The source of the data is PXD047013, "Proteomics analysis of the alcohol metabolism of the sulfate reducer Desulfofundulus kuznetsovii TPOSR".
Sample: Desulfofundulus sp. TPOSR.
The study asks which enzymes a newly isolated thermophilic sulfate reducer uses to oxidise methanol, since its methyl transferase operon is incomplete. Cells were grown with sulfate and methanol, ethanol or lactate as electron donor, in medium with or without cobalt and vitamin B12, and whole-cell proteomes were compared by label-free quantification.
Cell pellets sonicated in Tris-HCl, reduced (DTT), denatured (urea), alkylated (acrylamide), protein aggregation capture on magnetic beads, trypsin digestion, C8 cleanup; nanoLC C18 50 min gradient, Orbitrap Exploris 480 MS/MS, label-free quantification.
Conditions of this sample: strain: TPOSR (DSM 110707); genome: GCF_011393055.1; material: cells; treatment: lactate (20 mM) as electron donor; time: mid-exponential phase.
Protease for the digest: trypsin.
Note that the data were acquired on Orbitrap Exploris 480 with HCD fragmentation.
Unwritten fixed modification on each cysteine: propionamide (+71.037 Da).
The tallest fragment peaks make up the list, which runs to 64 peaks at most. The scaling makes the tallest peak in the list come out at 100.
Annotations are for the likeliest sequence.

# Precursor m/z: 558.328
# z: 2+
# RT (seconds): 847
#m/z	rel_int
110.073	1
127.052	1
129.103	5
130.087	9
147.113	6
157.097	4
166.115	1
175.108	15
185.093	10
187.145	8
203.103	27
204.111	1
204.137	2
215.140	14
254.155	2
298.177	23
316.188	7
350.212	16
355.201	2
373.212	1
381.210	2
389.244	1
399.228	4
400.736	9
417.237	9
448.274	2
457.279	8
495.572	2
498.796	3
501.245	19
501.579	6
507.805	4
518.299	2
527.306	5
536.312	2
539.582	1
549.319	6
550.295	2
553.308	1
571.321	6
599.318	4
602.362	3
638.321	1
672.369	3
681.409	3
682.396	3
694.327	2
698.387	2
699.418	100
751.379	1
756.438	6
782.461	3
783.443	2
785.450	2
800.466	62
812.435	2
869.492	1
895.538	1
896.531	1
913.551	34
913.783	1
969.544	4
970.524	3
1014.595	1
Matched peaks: 699.418 y6; 800.466 y7; 913.551 y8; 203.103 b2; 298.177 b3-H2O; 350.212 y6^2; 175.108 a2; 215.140 TI internal; 185.093 b2-H2O; 130.087 y1-NH3; 417.237 b4; 400.736 y7^2; 187.145 TI-CO internal; 457.279 y8^2; 316.188 b3; 549.319 precursor-H2O^2; 147.113 y1; 129.103 y1-H2O; 399.228 b4-H2O; 507.805 y9^2; 969.544 b9; 782.461 y7-H2O; 602.362 y5; 682.396 y6-NH3; 681.409 y6-H2O; 498.796 y9-H2O^2; 448.274 y8-H2O^2; 355.201 b7-H2O^2; 783.443 y7-NH3; 553.308 PGRLE internal; 896.531 y8-NH3; 389.244 y3; 1014.595 y9; 895.538 y8-H2O
ID: TTITPGRLEK
Certainty: 0.99
Modifications: none
Chemical formula: C48H86N14O16
Monoisotopic mass: 1114.6346 Da
Share of listed intensity explained: 81%
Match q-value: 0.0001
Measured neutral mass: 1114.641 Da
Order not fixed by the main ion series: G6-R7, L8-E9